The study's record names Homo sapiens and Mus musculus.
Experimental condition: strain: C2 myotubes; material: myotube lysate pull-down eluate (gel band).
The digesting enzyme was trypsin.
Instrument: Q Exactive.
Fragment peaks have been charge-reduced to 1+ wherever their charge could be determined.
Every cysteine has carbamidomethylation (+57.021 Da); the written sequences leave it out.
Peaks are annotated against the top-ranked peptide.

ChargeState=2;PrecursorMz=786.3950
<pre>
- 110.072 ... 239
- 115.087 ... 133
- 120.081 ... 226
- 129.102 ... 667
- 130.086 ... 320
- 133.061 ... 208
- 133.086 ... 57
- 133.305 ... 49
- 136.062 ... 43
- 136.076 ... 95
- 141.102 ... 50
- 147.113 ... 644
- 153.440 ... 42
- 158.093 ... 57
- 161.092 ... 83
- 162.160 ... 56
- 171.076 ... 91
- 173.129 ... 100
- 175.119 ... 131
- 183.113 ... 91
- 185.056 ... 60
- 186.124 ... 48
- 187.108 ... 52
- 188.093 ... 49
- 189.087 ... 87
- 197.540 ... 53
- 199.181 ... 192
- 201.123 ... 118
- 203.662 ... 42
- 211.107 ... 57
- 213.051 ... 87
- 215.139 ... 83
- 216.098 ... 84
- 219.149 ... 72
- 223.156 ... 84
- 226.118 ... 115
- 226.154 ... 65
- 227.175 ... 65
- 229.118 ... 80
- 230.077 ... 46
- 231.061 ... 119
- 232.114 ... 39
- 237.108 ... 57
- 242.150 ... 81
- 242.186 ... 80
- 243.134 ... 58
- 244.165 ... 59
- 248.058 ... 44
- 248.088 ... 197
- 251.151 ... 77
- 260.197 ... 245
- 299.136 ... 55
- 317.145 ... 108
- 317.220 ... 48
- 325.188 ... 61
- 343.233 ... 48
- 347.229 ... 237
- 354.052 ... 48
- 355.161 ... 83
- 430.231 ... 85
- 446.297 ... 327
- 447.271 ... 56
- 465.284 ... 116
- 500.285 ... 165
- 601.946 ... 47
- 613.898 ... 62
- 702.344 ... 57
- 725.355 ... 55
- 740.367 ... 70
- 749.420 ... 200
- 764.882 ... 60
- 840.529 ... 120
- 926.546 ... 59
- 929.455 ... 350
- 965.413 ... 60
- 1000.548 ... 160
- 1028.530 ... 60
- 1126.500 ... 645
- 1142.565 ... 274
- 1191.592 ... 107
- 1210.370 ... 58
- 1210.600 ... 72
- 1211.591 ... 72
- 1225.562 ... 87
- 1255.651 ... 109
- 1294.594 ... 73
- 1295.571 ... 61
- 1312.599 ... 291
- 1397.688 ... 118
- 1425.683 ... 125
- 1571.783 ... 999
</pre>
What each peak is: 147.113 y1; 260.197 y2; 347.229 y3; 446.297 y4; 929.455 y9; 1028.530 y10; 1142.565 y11; 1255.651 y12; 189.087 b2; 317.145 b3; 430.231 b4; 1126.500 b11; 1225.562 b12; 1312.599 b13; 1425.683 b14; 129.102 y1-H2O; 130.086 y1-NH3; 242.186 y2-H2O; 171.076 b2-H2O; 299.136 b3-H2O; 1294.594 b13-H2O; 1295.571 b13-NH3; 161.092 a2; 1397.688 a14; 1571.783 prec
Leading candidate: TSQLNVGTSTDVSLK, carrying a sodium ion in place of a proton (+21.982 Da) at an undetermined site - high, 90%
Measured neutral mass: 1570.775 Da